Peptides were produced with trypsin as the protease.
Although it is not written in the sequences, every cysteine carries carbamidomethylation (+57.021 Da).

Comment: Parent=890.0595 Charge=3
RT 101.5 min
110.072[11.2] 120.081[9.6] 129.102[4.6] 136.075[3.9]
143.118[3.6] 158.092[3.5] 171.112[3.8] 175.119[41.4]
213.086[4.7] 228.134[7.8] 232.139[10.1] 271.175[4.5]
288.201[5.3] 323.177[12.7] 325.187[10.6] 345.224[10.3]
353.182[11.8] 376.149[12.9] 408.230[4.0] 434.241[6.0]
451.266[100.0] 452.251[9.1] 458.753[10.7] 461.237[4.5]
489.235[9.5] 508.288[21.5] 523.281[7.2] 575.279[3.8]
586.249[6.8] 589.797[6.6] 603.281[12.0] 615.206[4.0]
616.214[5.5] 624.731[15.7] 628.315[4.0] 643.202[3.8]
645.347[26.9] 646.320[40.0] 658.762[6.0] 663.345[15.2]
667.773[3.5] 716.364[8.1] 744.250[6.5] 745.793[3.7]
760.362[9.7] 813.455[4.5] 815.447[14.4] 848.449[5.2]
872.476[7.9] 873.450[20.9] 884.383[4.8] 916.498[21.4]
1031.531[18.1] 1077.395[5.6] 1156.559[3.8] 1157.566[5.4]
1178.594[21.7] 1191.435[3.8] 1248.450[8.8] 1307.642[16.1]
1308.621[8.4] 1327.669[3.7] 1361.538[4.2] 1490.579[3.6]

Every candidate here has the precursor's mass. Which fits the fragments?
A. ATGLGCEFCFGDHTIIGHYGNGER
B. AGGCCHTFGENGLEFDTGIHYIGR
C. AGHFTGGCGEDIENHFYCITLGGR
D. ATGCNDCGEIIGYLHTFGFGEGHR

B fits best. b and y ions that find a matching peak: 1 for A, 23 for B, 2 for C and 1 for D.

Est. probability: 0.99
Assigned peaks: 175.119 y1, 232.139 y2, 345.224 y3, 508.288 y4, 645.347 y5, 323.177 y5 2+, 815.447 y7, 408.230 y7 2+, 916.498 y8, 458.753 y8 2+, 1031.531 y9, 1178.594 y10, 589.797 y10 2+, 1307.642 y11, 643.202 b6, 744.250 b7, 1077.395 b10, 1191.435 b11, 1248.450 b12, 624.731 b12 2+, 1361.538 b13, 1490.579 b14, 745.793 b14 2+, 628.315 y5-NH3, 616.214 b12-NH3 2+, 158.092 a3, 884.383 prec-NH3 3+, 143.118 internal GL-CO, 171.112 internal GL, 110.072 Imm-H, 120.081 Imm-F, 136.075 Imm-Y